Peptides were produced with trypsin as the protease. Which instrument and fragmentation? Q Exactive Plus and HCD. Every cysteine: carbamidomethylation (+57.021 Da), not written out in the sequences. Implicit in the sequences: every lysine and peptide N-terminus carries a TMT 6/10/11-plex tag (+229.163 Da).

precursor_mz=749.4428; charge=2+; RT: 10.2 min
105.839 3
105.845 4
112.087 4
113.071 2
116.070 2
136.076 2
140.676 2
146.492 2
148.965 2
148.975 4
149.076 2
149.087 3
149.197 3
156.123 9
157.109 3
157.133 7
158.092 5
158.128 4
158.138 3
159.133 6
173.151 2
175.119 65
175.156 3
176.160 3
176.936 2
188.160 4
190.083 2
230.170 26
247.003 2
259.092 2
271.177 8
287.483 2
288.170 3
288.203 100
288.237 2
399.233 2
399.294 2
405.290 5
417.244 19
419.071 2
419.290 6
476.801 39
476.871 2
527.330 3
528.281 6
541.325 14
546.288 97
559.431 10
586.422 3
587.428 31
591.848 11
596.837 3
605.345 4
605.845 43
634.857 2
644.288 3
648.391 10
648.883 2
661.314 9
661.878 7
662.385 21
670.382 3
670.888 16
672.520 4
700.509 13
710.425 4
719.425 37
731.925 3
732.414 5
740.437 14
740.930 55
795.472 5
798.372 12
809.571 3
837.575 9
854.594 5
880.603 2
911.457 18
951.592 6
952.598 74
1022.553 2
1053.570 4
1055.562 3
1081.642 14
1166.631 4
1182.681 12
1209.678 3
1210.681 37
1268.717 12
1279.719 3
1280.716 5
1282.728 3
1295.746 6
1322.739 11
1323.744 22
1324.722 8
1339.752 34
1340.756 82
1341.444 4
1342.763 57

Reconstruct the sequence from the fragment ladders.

The neutral mass calculated from the precursor m/z 749.4428 and charge 2+ is 1496.871 Da.

y fragments, read from the C-terminus, starting with one water and one proton (19.018):
y1 175.119: +156.101 = R
y2 288.203: +113.084 = L/I
y3 417.244: +129.041 = E
y4 546.288: +129.044 = E
y5 661.314: +115.026 = D
y6 798.372: +137.058 = H
y7 911.457: +113.085 = L/I
From the last y ion up to MH+: 586.42 = K(+229.16) with the terminal +229.16

The b ladder begins at 1.007 (a proton) and is read from the N-terminus:
b1 587.428: +586.421 = K(+229.16) with the terminal +229.16
b2 700.509: +113.081 = L/I
b3 837.575: +137.066 = H
b4 952.598: +115.023 = D
b5 1081.642: +129.044 = E
b6 1210.681: +129.039 = E
From the last b ion to the whole peptide (MH+, less water): 269.19 = a mass that would fit L/I + R

Peptide match KLHDEEIR; calc. mass 1496.872 Da. Telling L from I takes more than these masses.

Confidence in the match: 99%
Assignments: 112.087 (R-NH3 immonium); 157.109 (y1-H2O); 158.092 (y1-NH3); 175.119 (y1); 230.170 (whole tag); 259.092 (internal EE); 271.177 (y2-NH3); 288.203 (y2); 399.233 (y3-H2O); 417.244 (y3); 476.801 (b4++); 528.281 (y4-H2O); 541.325 (b5++); 546.288 (y4); 559.431 (a1); 587.428 (b1); 596.837 (b6-H2O++); 605.845 (b6++); 644.288 (y5-NH3); 661.314 (y5); 662.385 (b7++); 672.520 (a2); 700.509 (b2); 740.437 (precursor-H2O++); 740.930 (precursor-NH3++); 798.372 (y6); 809.571 (a3); 837.575 (b3); 911.457 (y7); 952.598 (b4); 1081.642 (b5); 1182.681 (a6); 1210.681 (b6)